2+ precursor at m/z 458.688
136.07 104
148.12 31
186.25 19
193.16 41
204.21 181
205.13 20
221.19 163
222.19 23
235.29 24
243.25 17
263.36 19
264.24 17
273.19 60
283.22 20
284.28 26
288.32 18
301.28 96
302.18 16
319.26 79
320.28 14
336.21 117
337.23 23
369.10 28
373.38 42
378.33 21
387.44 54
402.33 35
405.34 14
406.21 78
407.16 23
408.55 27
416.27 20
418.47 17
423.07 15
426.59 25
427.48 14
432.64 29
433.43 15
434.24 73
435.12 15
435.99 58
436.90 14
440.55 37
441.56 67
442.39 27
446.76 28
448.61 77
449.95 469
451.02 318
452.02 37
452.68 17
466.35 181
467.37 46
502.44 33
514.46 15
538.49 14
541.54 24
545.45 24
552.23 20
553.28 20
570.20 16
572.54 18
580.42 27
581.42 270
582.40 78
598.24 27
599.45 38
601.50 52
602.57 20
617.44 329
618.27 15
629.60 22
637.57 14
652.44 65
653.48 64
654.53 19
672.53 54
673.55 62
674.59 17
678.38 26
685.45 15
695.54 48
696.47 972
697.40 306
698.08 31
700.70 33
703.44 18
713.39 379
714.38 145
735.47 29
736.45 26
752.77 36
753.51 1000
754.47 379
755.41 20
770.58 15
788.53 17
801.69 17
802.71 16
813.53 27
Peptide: YGDDFDGK
Estimated confidence: 99%
Modified residues: none; Calculated mass: 915.3610 Da; Bonds covered: 6 of 7; Order not fixed by the main ion series: G7-K8
What each peak is: 204.21 -> y2; 319.26 -> y3; 466.35 -> y4; 581.42 -> y5; 696.47 -> y6; 753.51 -> y7; 221.19 -> b2; 336.21 -> b3; 598.24 -> b5; 713.39 -> b6; 301.28 -> y3-H2O; 678.38 -> y6-H2O; 735.47 -> y7-H2O; 193.16 -> a2; 449.95 -> precursor-H2O++; 467.37 -> y4 13C; 582.40 -> y5 13C; 697.40 -> y6 13C; 714.38 -> b6 13C; 754.47 -> y7 13C

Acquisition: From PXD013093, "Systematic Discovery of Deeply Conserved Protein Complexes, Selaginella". In terms of species, the sample is from Selaginella moellendorffii. Conditions of this sample: run type: fraction series; material: green tissue; extract: native protein extract, size exclusion chromatography; fraction: SEC fraction 26. The peptides come from proteins digested with trypsin. Spectrometer: Orbitrap Fusion Lumos. Fragment m/z values are accurate only to about 0.5.